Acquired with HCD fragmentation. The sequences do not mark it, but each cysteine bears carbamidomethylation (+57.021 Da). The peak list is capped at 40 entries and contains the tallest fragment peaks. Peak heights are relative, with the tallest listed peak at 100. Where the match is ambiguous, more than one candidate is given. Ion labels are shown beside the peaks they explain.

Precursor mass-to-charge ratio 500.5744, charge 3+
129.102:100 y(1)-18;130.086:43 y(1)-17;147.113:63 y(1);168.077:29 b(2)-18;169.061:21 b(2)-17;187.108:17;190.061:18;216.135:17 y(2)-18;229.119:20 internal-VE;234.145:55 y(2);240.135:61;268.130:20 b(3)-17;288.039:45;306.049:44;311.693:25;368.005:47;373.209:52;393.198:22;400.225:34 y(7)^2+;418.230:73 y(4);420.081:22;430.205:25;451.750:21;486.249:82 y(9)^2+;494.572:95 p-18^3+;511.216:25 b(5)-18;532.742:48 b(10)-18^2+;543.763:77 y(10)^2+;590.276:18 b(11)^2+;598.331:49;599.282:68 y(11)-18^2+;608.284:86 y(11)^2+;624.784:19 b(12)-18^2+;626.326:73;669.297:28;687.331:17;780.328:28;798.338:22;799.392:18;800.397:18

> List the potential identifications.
{"QGVEDGDRPQPSSK": "high"}

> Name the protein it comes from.
Corrinoid adenosyltransferase MMAB (MMAB, Q96EY8), residues 38 to 51.

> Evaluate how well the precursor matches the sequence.
The mass error is +0.1 ppm, as the calculated m/z is 500.5743.

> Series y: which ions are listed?
y1, y2, y4, y7, y9, y10 and y11.

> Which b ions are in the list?
b11.